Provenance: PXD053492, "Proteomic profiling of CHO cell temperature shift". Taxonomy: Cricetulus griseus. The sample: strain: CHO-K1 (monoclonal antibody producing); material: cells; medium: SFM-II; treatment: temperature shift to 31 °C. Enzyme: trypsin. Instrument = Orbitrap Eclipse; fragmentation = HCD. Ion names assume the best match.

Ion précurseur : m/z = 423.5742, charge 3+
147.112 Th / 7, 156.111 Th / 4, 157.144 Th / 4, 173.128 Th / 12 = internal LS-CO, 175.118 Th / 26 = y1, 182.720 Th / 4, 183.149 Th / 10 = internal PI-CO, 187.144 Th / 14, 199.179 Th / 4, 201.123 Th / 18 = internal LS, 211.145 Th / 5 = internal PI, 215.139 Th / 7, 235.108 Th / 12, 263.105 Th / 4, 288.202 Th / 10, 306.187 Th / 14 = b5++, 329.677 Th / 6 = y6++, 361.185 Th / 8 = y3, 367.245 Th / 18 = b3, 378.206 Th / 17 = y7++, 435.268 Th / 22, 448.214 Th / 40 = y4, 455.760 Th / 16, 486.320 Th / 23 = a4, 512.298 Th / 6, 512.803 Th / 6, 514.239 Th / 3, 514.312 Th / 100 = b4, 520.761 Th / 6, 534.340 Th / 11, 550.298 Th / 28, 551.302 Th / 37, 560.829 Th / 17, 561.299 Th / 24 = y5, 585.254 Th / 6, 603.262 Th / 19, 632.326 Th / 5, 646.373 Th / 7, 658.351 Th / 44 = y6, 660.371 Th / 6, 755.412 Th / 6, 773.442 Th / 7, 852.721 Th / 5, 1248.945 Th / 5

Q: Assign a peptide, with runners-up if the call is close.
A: RPIFPPLSGER (confident)

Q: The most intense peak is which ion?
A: m/z 514.312 is labelled b4, which refers to the first 4 residues (RPIF), charge 1+.

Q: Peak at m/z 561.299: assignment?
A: That peak, m/z 561.299, is y5: the last 5 residues (LSGER), charge 1+.